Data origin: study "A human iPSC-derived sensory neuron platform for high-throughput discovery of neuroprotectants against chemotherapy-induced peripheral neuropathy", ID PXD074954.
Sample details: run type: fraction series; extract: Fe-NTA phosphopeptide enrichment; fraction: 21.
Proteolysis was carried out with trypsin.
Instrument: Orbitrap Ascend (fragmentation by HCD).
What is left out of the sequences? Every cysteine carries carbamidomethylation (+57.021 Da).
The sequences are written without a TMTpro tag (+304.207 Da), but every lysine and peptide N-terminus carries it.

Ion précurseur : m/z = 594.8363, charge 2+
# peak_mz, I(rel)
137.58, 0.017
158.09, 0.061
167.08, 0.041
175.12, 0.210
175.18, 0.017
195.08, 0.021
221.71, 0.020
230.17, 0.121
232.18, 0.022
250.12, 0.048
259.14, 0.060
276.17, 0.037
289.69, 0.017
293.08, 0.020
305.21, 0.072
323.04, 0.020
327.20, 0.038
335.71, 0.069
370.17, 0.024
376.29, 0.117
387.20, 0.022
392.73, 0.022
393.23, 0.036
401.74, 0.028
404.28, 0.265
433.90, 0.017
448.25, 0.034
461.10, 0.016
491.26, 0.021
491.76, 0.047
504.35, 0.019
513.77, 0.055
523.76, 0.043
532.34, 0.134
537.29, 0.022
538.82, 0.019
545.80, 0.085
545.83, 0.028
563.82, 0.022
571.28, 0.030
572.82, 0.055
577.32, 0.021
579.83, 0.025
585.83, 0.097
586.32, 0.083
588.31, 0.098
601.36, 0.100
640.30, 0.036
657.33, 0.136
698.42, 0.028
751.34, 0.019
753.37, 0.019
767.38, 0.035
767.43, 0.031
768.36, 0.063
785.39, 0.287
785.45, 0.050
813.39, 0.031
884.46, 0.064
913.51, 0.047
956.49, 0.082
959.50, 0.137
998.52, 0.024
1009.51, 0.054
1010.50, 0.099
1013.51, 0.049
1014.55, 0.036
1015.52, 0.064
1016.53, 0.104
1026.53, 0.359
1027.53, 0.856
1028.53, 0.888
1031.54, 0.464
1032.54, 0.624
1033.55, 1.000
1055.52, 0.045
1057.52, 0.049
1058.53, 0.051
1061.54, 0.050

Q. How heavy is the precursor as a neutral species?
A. The calculation (m/z − 1.00728) × 2 returns 1187.658 Da.

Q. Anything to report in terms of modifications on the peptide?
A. Yes. Modification list: dehydration on S3.

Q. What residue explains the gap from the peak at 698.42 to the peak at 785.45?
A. For a gap of 87.03, the match is serine (S), with residue mass 87.03.

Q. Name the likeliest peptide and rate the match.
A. VQS[-18.0106]PSQTR (0.90)

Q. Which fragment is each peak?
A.
y1-NH3	158.09
y1	175.12
y2-NH3	259.14
y2	276.17
tag ion	305.21
a1	376.29
y3-NH3	387.20
b1	404.28
y4	491.26
a2	504.35
b2	532.34
y5-NH3	571.28
precursor-H2O++	585.83
precursor-NH3++	586.32
y5	588.31
b3	601.36
y6-NH3	640.30
y6	657.33
b4	698.42
y7-H2O	767.38
b5-H2O	767.43
y7-NH3	768.36
y7	785.39
b5	785.45
b6	913.51
b7	1014.55

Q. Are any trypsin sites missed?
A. Zero missed sites.

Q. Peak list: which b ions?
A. b1, b2, b3, b4, b5, b6 and b7.

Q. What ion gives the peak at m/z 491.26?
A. The ion at m/z 491.26 is y4, corresponding to the last 4 residues (SQTR), charge 1+.

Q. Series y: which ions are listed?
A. y1, y2, y4, y5, y6 and y7.